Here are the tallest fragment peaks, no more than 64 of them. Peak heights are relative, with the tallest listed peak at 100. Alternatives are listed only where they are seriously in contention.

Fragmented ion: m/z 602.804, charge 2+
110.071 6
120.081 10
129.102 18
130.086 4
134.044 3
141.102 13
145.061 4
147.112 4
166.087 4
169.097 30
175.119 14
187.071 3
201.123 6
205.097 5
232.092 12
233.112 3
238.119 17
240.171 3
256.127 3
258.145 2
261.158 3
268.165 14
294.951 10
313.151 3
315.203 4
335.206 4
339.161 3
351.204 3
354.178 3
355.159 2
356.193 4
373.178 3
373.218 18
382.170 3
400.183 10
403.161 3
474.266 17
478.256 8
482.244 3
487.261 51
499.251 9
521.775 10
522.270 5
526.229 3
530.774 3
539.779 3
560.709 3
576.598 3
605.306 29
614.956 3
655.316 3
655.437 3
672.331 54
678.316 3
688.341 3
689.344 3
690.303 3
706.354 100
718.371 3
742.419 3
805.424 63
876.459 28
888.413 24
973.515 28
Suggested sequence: SGSPAVTMTPTR
Probability correct: 99%
Mods: none | Formula: C49H85N15O18S | Explained intensity: 69% | Protein's organism: Homo sapiens | Order not shown by the fragments: S1-G2, P10-T11
Assigned peaks:
int PA-CO	141.102
b2	145.061
int PA	169.097
y1	175.119
int VT	201.123
b3	232.092
int SPA-H2O	238.119
int SPA	256.127
int PAV	268.165
int GSPA	313.151
y3-NH3	356.193
y3	373.218
b5-H2O	382.170
b5	400.183
y4	474.266
y9-H2O^2	478.256
y9^2	487.261
b6	499.251
y10-H2O^2	521.775
y10^2	530.774
y5	605.306
y6-H2O	688.341
y6	706.354
y7	805.424
y8	876.459
y9	973.515

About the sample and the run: The sample was taken from Homo sapiens. Fragmentation by HCD.